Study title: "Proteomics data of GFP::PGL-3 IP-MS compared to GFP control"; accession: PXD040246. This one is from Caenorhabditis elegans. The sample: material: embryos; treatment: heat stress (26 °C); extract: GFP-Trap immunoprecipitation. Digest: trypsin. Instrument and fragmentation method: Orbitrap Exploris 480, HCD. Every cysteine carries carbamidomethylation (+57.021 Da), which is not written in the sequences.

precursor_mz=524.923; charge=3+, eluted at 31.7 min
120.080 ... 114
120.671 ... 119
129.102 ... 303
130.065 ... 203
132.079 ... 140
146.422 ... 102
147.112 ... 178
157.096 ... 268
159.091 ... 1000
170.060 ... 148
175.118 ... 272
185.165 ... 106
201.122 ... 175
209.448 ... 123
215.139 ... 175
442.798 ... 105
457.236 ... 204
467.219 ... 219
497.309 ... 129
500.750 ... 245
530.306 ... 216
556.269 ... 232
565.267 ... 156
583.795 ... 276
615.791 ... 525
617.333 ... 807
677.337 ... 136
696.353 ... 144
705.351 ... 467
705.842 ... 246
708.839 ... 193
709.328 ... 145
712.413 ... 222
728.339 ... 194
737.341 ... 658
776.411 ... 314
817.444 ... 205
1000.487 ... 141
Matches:
- VGWTESHNLM[Oxidation]NLR (near certain)
Chemical formula: C67H105N21O21S; Intensity explained: 57%; Bonds covered: 8 of 12; Organism: Caenorhabditis elegans; Residues whose order the peaks leave open: N8-L12
Assigned peaks: 175.12 = y1 | 776.41 = y6 | 457.24 = y7^2+ | 1000.49 = y8 | 500.75 = y8^2+ | 565.27 = y9^2+ | 615.79 = y10^2+ | 708.84 = y11^2+ | 737.34 = y12^2+ | 157.10 = b2 | 556.27 = y9-H2O^2+ | 583.80 = y10-CH4SO^2+ | 705.35 = y12-CH4SO^2+ | 728.34 = y12-H2O^2+ | 129.10 = a2 | 159.09 = imm. W